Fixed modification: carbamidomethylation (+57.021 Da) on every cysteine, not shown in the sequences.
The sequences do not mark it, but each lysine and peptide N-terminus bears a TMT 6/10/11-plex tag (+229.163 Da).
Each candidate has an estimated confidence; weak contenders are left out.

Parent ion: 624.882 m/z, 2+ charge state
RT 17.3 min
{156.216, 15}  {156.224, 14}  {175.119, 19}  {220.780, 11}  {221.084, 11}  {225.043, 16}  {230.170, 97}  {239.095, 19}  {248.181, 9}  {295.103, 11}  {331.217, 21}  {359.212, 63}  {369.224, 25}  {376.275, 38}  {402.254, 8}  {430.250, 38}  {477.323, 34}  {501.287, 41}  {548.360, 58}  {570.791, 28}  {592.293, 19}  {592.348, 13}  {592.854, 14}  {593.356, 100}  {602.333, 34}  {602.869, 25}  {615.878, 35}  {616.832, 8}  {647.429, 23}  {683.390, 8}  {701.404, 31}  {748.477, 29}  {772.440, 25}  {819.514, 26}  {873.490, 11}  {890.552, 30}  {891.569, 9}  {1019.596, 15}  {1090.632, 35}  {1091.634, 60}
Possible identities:
  EAATVATK, high
PTMs: only the fixed ones
Molecular formula: C49[13C]8H99N11[15N]2O17
Bonds covered: 7 of 7
Ions assigned: [(230.170, "cleaved tag"), (331.217, "a(1)+"), (359.212, "b(1)+"), (376.275, "y(1)+"), (402.254, "a(2)+"), (430.250, "b(2)+"), (477.323, "y(2)+"), (501.287, "b(3)+"), (548.360, "y(3)+"), (602.333, "b(4)+"), (615.878, "prec-H2O++"), (647.429, "y(4)+"), (683.390, "b(5)-H2O+"), (701.404, "b(5)+"), (748.477, "y(5)+"), (772.440, "b(6)+"), (819.514, "y(6)+"), (873.490, "b(7)+"), (890.552, "y(7)+")]

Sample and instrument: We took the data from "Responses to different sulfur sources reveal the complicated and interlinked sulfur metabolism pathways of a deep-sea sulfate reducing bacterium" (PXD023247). Biological source: Oceanidesulfovibrio marinus. Conditions of this sample: run type: fraction series; strain: CS1; material: cells. For digestion, trypsin was used. The instrument in this experiment was Q Exactive Plus; ions were fragmented by HCD.